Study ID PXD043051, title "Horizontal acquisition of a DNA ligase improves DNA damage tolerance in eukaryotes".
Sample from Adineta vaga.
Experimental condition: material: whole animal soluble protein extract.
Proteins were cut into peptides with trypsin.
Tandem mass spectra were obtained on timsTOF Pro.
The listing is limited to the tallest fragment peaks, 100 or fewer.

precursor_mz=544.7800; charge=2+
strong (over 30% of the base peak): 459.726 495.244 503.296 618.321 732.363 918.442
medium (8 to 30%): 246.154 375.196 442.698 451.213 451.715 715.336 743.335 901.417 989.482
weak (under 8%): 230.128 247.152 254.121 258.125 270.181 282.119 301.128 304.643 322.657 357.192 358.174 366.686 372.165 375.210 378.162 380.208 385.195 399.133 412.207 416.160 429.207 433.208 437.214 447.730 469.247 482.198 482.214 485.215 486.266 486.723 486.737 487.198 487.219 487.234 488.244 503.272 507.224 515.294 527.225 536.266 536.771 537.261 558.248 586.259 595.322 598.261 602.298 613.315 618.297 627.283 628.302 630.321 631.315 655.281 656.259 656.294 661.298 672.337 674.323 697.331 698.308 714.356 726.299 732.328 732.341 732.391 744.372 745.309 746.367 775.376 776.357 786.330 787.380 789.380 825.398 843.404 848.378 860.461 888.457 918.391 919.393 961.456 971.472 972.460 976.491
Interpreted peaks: y(2) (246.154) | y(3) (375.196) | y(4) (503.296) | y(5) (618.321) | y(6) (732.363) | y(6)++ (366.686) | y(7) (918.442) | y(7)++ (459.726) | y(8) (989.482) | y(8)++ (495.244) | b(3) (357.192) | b(5) (586.259) | b(6) (714.356) | b(7) (843.404) | y(3)-NH3 (358.174) | y(4)-NH3 (486.266) | y(6)-NH3 (715.336) | y(7)-NH3 (901.417) | y(7)-NH3++ (451.213) | y(8)-H2O (971.472) | y(8)-NH3 (972.460) | y(8)-NH3++ (486.737) | b(6)-NH3 (697.331) | b(7)-H2O (825.398) | precursor-NH3++ (536.266) | int. AW-CO (230.128) | int. AW (258.125) | int. WN (301.128) | int. AWN (372.165) | int. WND (416.160) | int. NDKE (487.219) | precursor-NH3++ M+1 (536.771)
Shortlist:
* VAWNDKEAR: 99%
Elemental formula: C47H73N15O15
Theoretical neutral mass: 1087.5411 Da
Error: +4.0 ppm
Cleavages seen: 7 of 8
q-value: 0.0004